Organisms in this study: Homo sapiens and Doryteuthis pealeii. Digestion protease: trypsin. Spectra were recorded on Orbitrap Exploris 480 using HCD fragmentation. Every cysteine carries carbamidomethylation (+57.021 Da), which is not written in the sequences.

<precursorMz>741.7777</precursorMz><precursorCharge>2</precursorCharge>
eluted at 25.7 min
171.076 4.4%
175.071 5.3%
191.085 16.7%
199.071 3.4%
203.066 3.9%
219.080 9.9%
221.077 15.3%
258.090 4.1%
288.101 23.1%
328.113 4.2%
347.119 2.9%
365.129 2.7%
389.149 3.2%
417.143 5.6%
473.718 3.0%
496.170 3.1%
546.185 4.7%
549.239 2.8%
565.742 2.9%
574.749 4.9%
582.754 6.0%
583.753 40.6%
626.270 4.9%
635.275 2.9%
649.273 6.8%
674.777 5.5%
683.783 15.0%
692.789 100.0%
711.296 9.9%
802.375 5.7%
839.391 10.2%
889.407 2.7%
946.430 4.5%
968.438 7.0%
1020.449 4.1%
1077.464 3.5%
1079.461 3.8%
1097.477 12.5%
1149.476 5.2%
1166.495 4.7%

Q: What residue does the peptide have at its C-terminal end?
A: Aspartate, D.

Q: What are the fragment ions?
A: 221.077 [y2] | 365.129 [y4] | 496.170 [y5] | 711.296 [y7] | 839.391 [y8] | 968.438 [y9] | 1097.477 [y10] | 549.239 [y10^2] | 219.080 [b2] | 203.066 [y2-H2O] | 347.119 [y4-H2O] | 1079.461 [y10-H2O] | 1166.495 [y11-H3PO4] | 583.753 [y11-H3PO4^2] | 649.273 [y12-H3PO4^2] | 288.101 [b3-H3PO4] | 417.143 [b4-H3PO4] | 546.185 [b5-H3PO4] | 802.375 [b7-H3PO4] | 889.407 [b8-H3PO4] | 1020.449 [b9-H3PO4] | 1077.464 [b10-H3PO4] | 582.754 [b11-H3PO4^2] | 626.270 [b12-H3PO4^2] | 191.085 [a2] | 692.789 [parent-H3PO4^2] | 175.071 [internal SS]

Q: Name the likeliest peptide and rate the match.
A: SMS(+79.97)EEKKSMGSSD
ID confidence: 99%

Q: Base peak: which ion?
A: The identity of the m/z 692.789 peak is parent-H3PO4^2: the whole peptide after loss of phosphoric acid.

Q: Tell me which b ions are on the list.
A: b2.